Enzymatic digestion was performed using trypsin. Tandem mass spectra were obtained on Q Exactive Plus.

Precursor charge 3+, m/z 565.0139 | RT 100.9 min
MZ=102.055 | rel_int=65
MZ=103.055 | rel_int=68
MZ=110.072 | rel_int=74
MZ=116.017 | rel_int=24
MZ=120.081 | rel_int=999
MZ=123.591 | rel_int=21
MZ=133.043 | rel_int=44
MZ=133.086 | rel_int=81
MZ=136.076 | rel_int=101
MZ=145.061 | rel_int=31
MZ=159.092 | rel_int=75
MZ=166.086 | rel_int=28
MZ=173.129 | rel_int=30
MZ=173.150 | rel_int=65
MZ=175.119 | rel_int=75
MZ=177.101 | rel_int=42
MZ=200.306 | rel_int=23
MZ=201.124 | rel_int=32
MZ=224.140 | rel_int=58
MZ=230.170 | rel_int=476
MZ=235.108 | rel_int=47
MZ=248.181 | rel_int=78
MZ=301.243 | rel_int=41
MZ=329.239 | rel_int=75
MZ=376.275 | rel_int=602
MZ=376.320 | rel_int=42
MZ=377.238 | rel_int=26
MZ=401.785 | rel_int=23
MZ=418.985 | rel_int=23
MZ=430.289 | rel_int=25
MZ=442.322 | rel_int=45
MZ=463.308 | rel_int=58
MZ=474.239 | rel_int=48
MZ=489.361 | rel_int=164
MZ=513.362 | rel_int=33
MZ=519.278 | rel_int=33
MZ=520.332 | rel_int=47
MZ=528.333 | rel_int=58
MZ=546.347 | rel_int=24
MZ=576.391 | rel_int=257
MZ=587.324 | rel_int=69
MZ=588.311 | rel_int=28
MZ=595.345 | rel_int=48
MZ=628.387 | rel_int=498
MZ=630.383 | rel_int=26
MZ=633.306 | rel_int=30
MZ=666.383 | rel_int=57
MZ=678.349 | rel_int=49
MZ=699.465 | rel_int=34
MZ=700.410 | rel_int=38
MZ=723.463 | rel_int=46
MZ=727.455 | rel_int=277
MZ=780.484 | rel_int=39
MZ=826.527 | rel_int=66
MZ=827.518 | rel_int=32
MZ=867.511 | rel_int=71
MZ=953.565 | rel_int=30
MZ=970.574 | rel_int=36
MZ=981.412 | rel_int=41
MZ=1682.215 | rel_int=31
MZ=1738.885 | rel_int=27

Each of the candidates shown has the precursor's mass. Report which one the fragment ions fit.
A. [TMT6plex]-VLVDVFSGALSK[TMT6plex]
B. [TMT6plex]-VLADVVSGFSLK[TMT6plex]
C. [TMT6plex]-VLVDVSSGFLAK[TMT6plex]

Chosen: B ([TMT6plex]-VLADVVSGFSLK[TMT6plex]).

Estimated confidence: confident, 99%
Peak labels:
ion	m/z
imm F	120.081
int(SG)	145.061
int(SL-CO)	173.129
int(SL)	201.124
tag ion	230.170
int(FS)	235.108
a1	301.243
b1	329.239
y1	376.275
b2	442.322
y2	489.361
b3	513.362
y3	576.391
b4	628.387
a5	699.465
y4	723.463
b5	727.455
y5	780.484
b6	826.527
y6	867.511
b8	970.574